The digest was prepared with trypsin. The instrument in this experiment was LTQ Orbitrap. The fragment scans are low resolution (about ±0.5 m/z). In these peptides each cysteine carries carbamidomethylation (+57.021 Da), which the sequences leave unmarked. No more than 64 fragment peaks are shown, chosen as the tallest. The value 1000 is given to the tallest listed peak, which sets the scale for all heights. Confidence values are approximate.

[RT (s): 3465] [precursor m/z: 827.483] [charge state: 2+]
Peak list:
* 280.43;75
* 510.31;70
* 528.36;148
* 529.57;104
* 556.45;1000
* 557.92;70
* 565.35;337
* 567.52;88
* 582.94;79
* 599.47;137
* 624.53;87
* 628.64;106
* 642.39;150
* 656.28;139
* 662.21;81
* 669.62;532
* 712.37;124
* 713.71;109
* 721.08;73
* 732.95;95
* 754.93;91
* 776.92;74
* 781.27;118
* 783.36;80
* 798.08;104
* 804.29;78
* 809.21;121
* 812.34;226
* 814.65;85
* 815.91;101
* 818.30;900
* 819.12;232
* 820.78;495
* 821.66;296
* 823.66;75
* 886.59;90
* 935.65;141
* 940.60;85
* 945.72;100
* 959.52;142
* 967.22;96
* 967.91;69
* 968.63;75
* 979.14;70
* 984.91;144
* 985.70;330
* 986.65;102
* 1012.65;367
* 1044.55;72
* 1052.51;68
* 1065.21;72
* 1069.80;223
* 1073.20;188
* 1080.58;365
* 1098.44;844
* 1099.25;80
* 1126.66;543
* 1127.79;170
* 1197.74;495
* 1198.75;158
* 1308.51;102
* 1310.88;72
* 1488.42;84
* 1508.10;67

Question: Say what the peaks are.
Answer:
556.45	y5
669.62	y6
1012.65	y9
1069.80	y10
1126.66	y11
1197.74	y12
599.47	y12++
1310.88	y13
656.28	y13++
712.37	y14++
528.36	b5
642.39	b7
886.59	b9
985.70	b10
1098.44	b11
1052.51	y10-NH3
510.31	b5-H2O
567.52	b6-H2O
624.53	b7-H2O
968.63	b10-NH3
1080.58	b11-H2O
818.30	prec-H2O++
986.65	b10 M+1
1099.25	b11 M+1
1127.79	y11 M+1
1198.75	y12 M+1

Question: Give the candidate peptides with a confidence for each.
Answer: ETLIAGGPFVLPLAQK 99%

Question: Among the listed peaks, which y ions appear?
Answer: y5, y6, y9, y10, y11, y12, y13 and y14.